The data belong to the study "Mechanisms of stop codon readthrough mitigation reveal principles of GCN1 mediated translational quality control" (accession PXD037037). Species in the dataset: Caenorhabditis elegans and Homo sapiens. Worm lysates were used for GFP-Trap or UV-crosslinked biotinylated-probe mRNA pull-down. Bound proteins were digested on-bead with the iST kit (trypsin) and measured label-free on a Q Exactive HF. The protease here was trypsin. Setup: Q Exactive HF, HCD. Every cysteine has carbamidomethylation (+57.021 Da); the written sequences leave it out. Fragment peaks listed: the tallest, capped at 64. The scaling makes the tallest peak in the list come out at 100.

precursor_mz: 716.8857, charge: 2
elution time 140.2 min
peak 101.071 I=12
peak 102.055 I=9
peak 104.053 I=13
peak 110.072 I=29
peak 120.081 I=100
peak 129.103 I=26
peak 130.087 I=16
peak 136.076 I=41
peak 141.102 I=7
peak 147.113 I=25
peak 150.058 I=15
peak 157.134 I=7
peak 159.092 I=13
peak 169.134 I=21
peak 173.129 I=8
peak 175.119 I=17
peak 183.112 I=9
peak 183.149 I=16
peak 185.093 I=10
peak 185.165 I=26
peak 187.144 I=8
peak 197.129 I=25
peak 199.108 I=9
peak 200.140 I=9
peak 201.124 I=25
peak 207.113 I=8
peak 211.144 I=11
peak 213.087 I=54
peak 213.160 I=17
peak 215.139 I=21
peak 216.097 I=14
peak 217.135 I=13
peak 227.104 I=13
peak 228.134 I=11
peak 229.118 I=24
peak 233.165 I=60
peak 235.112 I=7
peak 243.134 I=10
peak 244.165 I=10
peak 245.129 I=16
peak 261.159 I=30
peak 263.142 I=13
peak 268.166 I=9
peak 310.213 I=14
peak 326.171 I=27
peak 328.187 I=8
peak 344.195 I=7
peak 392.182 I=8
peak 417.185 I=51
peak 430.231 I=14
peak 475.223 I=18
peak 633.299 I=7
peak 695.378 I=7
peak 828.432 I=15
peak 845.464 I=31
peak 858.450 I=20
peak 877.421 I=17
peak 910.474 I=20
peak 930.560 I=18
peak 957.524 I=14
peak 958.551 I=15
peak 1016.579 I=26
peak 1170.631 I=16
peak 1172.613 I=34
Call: LFSQVNRIPDLM
Estimated probability: 99%
PTMs: none
Molecular formula: C64H105N17O18S
Monoisotopic mass: 1431.7544 Da
Backbone bonds with an ion: 7 of 11
Taxon: Caenorhabditis elegans
Order not shown by the fragments: L1-F2, S3-Q4, N6-R7, P9-D10
Fragment annotation:
101.071 → imm. Q
104.053 → imm. M
120.081 → imm. F
150.058 → y1
233.165 → a2
261.159 → b2
263.142 → y2
326.171 → internal IPD
475.223 → y4
828.432 → b7-NH3
845.464 → b7
858.450 → y7
957.524 → y8
958.551 → b8
1170.631 → b10
1172.613 → y10